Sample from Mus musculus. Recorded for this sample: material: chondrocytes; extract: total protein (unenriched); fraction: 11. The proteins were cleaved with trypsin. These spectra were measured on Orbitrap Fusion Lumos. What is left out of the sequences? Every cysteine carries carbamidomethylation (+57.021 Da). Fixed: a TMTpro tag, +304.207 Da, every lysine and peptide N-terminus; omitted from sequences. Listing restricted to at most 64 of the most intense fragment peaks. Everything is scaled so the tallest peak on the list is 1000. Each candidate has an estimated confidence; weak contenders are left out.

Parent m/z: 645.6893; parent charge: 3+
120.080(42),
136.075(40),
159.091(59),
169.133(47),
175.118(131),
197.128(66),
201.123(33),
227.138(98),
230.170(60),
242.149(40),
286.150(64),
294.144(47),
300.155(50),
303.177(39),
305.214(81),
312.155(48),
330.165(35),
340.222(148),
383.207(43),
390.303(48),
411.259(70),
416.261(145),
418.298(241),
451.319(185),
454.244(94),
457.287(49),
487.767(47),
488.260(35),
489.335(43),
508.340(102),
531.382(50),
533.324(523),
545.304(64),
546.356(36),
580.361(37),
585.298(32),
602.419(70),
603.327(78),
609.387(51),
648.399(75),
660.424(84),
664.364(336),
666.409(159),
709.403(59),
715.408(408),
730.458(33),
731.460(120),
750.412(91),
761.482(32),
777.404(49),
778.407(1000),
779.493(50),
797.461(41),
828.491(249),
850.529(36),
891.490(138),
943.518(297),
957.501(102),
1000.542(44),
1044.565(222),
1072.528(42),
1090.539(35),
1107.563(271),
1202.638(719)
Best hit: IDMNLTDLLGELQR (confidence 99%)
Mods: only the fixed ones
Error: -0.4 ppm
Explained intensity: 67%
Bonds covered: 12 of 13
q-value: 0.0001
Stretches of unproven order: L9-G10
Fragment matches:
175.118	y1
303.177	y2
416.261	y3
545.304	y4
715.408	y6
828.491	y7
943.518	y8
1044.565	y9
418.298	b1
533.324	b2
664.364	b3
778.407	b4
891.490	b5
1107.563	b7
286.150	y2-NH3
585.298	y5-NH3
1090.539	b7-NH3
1202.638	b8-H2O
390.303	a1
750.412	a4
242.149	int. LQ
300.155	int. LGE
312.155	int. LTD-H2O
330.165	int. LTD
305.214	intact tag